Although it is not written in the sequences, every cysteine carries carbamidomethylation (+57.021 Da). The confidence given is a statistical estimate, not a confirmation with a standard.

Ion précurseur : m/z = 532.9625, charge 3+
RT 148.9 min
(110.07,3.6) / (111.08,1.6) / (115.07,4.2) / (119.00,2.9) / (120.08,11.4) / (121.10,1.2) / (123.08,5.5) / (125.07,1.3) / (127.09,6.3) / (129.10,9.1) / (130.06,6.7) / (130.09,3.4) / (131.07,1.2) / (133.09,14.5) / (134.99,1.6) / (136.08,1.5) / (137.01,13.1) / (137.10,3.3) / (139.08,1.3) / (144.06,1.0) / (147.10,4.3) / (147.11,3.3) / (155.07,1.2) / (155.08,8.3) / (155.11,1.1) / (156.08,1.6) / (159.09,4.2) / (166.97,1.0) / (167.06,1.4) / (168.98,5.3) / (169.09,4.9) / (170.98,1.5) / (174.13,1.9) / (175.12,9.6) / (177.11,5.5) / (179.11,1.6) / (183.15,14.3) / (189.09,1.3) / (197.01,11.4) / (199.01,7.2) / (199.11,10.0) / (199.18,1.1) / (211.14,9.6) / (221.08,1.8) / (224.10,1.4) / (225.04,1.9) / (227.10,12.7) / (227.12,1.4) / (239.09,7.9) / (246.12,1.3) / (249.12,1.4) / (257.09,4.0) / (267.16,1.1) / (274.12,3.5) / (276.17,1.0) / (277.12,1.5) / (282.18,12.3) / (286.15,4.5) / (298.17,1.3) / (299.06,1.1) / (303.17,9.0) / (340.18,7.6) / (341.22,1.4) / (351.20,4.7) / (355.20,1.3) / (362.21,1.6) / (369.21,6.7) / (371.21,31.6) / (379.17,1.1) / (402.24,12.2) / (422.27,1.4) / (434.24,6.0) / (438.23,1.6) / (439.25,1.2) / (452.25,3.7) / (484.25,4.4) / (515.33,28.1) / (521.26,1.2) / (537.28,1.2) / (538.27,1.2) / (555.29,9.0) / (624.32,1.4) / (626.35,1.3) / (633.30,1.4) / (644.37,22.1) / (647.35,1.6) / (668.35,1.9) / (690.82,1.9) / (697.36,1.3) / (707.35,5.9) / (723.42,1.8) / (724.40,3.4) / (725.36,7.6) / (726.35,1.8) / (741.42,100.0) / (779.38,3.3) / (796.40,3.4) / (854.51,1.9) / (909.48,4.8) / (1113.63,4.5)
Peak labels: y1 +R = 175.12, y2 +Q = 303.17, y3 +V = 402.24, y4 +L = 515.33, y5 +E = 644.37, y6 +P = 741.42, y6^2 = 371.21, y7 +L = 854.51, y10 +AST = 1113.63, b2 +WS = 274.12, b4 +PI = 484.25, b5 +A = 555.29, y2-NH3 = 286.15, y6-H2O = 723.42, y6-NH3 = 724.40, y6-H2O^2 = 362.21, b5-H2O = 537.28, b6-H2O = 624.32, b7-H2O = 725.36, a2 = 246.12, int(PI-CO) = 183.15, int(ST) = 189.09, int(PE-CO) = 199.11, int(PI) = 211.14, int(PE) = 227.10, int(PIA) = 282.18, int(SPI) = 298.17, int(LPE) = 340.18, int(LVQ) = 341.22, int(SPIA) = 369.21, int(PELV) = 439.25, immonium W = 159.09
Match: WSPIASTLPELVQR (99%)
Molecular formula: C73H117N19O21 | Mass error: -0.9 ppm | Cleavages seen: 10 of 13 | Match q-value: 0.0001 | Neutral mass: 1595.866 Da

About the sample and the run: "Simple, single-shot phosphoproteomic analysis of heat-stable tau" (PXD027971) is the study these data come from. The study covers Macaca mulatta and Rattus norvegicus. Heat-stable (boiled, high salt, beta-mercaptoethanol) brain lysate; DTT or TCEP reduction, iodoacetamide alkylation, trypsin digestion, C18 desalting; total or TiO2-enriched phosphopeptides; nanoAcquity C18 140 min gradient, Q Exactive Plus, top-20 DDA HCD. Sample details: material: dorsolateral prefrontal cortex; time: 19.5 years of age; age group: aged, low tau phosphorylation; extract: heat-stable fraction, total lysate (unenriched). For digestion, trypsin was used.